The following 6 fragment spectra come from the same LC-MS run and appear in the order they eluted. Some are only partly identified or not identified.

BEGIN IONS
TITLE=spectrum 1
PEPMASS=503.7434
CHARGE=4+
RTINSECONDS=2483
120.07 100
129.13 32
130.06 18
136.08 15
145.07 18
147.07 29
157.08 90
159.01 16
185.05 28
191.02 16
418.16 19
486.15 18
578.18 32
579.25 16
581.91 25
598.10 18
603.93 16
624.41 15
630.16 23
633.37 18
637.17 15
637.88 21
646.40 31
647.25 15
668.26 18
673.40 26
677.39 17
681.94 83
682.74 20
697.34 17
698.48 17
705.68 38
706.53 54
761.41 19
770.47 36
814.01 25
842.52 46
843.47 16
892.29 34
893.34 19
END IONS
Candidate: AIGSGSEGAQH[Carbamidomethyl]ALEEAYHK (confidence 0.45); alternatively AIGSGSEGAQHALE[Carbamidomethyl]EAYHK (confidence 0.15); alternatively AIGSGSEGAQHALEEAYH[Carbamidomethyl]K (confidence 0.05)
Peak assignments, assuming the first:
  129.13 y1-H2O
  136.08 imm Y
  147.07 y1
  157.08 a2
  185.05 b2
  578.18 y9 2+
  677.39 y11 2+
  705.68 y12 2+
  761.41 y13-H2O 2+
  770.47 y13 2+
  814.01 y14 2+
  842.52 y15 2+

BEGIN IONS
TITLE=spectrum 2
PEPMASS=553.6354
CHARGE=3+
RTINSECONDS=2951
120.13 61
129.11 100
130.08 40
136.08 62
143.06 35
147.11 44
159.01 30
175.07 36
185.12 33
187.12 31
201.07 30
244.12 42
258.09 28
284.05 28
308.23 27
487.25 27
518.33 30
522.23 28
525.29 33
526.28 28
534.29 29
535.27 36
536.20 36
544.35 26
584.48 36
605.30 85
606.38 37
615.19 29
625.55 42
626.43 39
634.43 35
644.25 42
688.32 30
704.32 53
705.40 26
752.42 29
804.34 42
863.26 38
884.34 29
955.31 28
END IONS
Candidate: H[Carbamidomethyl]ILLAVANDEELHK (confidence 0.45); alternatively [Carbamidomethyl]-HILLAVANDEELHK (confidence 0.25)
Peak assignments, assuming the first:
  129.11 y1-H2O
  147.11 y1
  284.05 y2
  308.23 b2
  534.29 b4
  605.30 b5
  606.38 b5 13C
  688.32 b12 2+
  704.32 b6
  705.40 b6 13C
  752.42 y6-H2O
  884.34 y7
  955.31 y8

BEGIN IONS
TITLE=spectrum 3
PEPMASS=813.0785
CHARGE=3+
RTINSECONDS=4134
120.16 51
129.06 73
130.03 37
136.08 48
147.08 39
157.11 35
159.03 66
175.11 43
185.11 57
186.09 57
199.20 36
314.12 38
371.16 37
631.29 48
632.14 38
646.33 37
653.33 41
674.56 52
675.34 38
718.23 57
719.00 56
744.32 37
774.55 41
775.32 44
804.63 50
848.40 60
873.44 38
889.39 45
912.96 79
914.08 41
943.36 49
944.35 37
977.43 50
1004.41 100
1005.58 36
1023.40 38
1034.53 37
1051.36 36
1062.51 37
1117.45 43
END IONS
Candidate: LAE[Carbamidomethyl]LEEFISGPNHAQIGQVGDR (confidence 0.50); alternatively LAELE[Carbamidomethyl]EFISGPNHAQIGQVGDR (confidence 0.15)
Peak assignments, assuming the first:
  120.16 imm F
  157.11 a2 or y1-H2O
  175.11 y1
  185.11 b2
  371.16 b3
  631.29 y6
  646.33 y12 2+
  718.23 y14 2+
  744.32 y7
  775.32 y15 2+ or y21 3+
  848.40 y16 2+
  889.39 b7
  912.96 y17 2+
  943.36 y9
  944.35 y9 13C
  977.43 y18 2+

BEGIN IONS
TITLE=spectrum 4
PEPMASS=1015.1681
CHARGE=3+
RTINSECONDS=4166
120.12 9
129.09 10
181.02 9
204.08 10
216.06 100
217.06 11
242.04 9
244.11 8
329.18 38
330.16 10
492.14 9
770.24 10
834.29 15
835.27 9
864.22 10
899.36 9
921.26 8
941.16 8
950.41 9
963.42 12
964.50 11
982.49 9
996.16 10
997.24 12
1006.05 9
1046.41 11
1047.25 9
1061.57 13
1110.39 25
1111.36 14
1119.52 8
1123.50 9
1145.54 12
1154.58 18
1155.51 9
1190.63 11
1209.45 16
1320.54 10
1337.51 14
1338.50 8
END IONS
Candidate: SQIFSTAADNQQTVTIQVFEGERPM[Oxidation]TK at M+1 (confidence 0.90)
Mods: oxidation on M25
Monoisotopic mass: 3041.4764 Da
Peak assignments:
  120.12 imm F
  129.09 y1-H2O
  216.06 b2
  329.18 b3
  492.14 y4
  770.24 y20 3+
  834.29 y7
  835.27 y7 13C
  921.26 b9
  963.42 y8
  1061.57 y18 2+
  1110.39 y9
  1111.36 y9 13C
  1119.52 y19 2+
  1145.54 y20-H2O 2+ or b11-H2O
  1154.58 y20 2+
  1209.45 y10
  1320.54 y11-NH3
  1337.51 y11
  1338.50 y11 13C

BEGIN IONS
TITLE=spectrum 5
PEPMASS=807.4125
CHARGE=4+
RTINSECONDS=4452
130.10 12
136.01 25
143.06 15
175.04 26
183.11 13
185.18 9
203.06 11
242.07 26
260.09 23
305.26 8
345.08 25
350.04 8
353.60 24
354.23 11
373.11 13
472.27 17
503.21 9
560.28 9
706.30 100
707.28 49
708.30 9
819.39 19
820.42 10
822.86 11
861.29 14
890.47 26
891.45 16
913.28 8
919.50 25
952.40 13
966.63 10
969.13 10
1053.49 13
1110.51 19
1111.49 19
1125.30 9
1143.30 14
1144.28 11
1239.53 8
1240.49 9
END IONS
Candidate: TTGIVMDSGDGVSH[Carbamidomethyl]TVPIYEGYALPHAILR (confidence 0.40); alternatively TTGIVMD[Carbamidomethyl]SGDGVSHTVPIYEGYALPHAILR (confidence 0.10); alternatively TTGIVMDSGD[Carbamidomethyl]GVSHTVPIYEGYALPHAILR (confidence 0.10); alternatively TTGIVMDSGDGVSHTVPIYE[Carbamidomethyl]GYALPHAILR (confidence 0.05)
Peak assignments, assuming the first:
  136.01 imm Y
  175.04 y1
  203.06 b2
  242.07 b3-H2O
  260.09 b3
  305.26 y5 2+
  353.60 y6 2+
  373.11 b4
  472.27 y4
  706.30 y6
  707.28 y6 13C
  819.39 y7
  820.42 y7 13C
  890.47 y8
  891.45 y8 13C
  952.40 y26 3+
  1053.49 y9
  1110.51 y10
  1239.53 y11

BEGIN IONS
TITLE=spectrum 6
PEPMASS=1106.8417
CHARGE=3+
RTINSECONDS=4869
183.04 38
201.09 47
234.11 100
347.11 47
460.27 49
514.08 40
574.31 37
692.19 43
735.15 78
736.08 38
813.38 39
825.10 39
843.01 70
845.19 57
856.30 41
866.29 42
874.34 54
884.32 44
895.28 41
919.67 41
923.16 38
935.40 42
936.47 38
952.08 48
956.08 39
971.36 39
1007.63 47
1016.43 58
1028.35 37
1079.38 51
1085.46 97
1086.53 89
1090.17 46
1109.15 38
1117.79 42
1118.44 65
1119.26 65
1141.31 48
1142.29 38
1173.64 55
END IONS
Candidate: EAESC[Carbamidomethyl]DC[Trioxidation]LQGFQLTHSLGGGTGSGM[Oxidation]GTLLISK (confidence 0.85)
Mods: carbamidomethylation on C5, trioxidation on C7 and oxidation on M25
Monoisotopic mass: 3317.4850 Da
Peak assignments:
  201.09 b2
  234.11 y2
  347.11 y3
  460.27 y4
  692.19 b6
  843.01 b7
  845.19 y18 2+
  884.32 b15 2+
  895.28 y19 2+
  935.40 y9
  952.08 y20 2+
  956.08 b8
  1016.43 y21 2+
  1079.38 y11
  1118.44 y23 2+
  1141.31 b10
  1142.29 b10 13C

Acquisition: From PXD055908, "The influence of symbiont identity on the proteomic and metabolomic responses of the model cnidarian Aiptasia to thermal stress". Taxon: Exaiptasia diaphana. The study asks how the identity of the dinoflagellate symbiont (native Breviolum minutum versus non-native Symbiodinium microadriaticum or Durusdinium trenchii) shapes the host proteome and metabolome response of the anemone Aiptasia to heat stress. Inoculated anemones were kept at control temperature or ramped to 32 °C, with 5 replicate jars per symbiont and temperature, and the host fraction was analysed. Sample details: material: host tissue fraction (symbionts removed). Protease: trypsin. Which instrument and fragmentation? Orbitrap Fusion Lumos and HCD. MS2 resolution: low (0.5 m/z tolerance).